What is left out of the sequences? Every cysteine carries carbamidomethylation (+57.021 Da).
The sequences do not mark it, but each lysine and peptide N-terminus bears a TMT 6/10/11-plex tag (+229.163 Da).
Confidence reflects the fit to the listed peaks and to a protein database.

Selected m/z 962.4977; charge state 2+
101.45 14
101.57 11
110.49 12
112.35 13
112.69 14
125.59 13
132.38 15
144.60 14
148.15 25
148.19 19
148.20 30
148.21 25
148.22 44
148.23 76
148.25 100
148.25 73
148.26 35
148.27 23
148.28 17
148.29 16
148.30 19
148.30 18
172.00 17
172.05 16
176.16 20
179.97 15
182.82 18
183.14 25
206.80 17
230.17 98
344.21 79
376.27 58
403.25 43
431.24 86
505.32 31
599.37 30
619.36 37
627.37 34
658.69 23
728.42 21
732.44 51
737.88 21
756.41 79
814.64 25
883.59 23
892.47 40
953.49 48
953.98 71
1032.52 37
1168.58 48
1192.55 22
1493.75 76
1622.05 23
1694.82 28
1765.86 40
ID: NSPVEFECINEK
Match confidence: 99%
Modifications: only the fixed ones; Molecular formula: C78[13C]8H136N18[15N]2O27S; Calculated mass: 1922.9814 Da; Precursor mass error: -0.3 ppm; Bond coverage: 9 of 11; Taxon: Felis catus; Order taken from the database: P3-V4, F6-E7
Interpreted peaks:
* 376.27 = y1
* 505.32 = y2
* 619.36 = y3
* 732.44 = y4
* 892.47 = y5
* 1168.58 = y7
* 1493.75 = y10
* 344.21 = b1
* 431.24 = b2
* 627.37 = b4
* 756.41 = b5
* 1032.52 = b7
* 1192.55 = b8
* 403.25 = a2
* 599.37 = a4
* 953.49 = prec-18^2
* 953.98 = prec-17^2
* 230.17 = intact tag

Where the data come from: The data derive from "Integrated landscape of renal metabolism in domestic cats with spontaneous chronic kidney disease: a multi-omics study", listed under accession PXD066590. The specimen is from Felis catus. Recorded for this sample: material: kidney cortex. Digestion was done with trypsin. Instrument = Orbitrap Fusion Lumos.